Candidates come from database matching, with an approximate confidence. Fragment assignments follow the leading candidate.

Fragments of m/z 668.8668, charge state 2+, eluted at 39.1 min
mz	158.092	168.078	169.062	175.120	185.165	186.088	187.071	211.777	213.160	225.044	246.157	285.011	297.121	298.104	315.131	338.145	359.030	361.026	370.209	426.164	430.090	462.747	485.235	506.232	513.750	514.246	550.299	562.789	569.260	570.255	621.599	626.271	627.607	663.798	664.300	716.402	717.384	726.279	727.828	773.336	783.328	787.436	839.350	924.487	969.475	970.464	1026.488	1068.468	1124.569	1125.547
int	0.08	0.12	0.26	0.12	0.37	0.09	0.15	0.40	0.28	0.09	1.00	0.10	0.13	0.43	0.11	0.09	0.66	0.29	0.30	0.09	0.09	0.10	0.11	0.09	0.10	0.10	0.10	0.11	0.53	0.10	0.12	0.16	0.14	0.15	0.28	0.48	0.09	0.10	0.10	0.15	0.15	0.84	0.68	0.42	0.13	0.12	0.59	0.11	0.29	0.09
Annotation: 246.157 (y2); 787.436 (y7); 716.402 (y6); 924.487 (y8); 185.165 (a2); 1124.569 (y10); 213.160 (b2); 175.120 (y1); 562.789 (y10++); 462.747 (y8++); 550.299 (b5); 338.145 (internal AEH); 158.092 (y1-NH3)
Candidate sequences:
- LVAEHALEIDAR | 99%
Intensity explained: 36%; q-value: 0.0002; Protein match: Transcriptional regulator, GntR family (BruAb2_0812, Q577H9); Protein positions: 64-75; Organism: Brucella abortus; Residues the ladder does not order: L1-V2, A3-E4, L7-D10

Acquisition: Species sampled: Brucella abortus. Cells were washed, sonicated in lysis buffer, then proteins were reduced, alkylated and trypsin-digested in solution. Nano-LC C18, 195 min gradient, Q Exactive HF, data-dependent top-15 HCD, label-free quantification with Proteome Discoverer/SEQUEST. Sample conditions: strain: 104-M; material: cells. Cleavage enzyme: trypsin.